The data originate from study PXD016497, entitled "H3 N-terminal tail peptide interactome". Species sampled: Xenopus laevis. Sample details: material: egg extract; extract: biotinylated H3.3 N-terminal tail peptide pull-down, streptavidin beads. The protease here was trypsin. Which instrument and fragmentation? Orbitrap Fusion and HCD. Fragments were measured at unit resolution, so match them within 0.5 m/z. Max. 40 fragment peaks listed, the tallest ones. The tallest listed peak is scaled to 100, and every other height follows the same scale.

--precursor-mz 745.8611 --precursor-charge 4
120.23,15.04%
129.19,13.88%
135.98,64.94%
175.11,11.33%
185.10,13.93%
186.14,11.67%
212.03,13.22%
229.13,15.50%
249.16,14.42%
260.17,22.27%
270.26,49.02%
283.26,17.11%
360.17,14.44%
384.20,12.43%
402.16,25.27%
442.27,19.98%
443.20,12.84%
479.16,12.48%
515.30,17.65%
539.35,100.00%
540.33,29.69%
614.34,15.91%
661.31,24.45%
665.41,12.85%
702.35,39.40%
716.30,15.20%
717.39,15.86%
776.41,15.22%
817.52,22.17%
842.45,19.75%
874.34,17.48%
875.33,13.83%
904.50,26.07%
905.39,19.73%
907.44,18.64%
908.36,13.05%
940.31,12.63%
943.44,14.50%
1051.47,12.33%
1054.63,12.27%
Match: SGDAAIVEMIPGKPMCVETFSDYPPLGR
Probability correct: 90%
Molecular formula: C131H206N32O41S3 | Explained intensity: 61% | Bond coverage: 13 of 27 | Observed mass: 2979.415 Da | Residues whose order the peaks leave open: S1-D3, E8-M9, P11-T19, P25-G27
Annotated peaks:
- 120.23: imm. F
- 135.98: imm. Y
- 175.11: y1+
- 260.17: b3+
- 270.26: y5++
- 384.20: b5-H2O+
- 402.16: b5+
- 442.27: y4+
- 515.30: b6+
- 539.35: y5+
- 540.33: y5+ M+1
- 614.34: b7+
- 665.41: y18+++
- 702.35: y6+
- 817.52: y7+
- 874.34: b9+
- 904.50: y8+
- 1051.47: y9+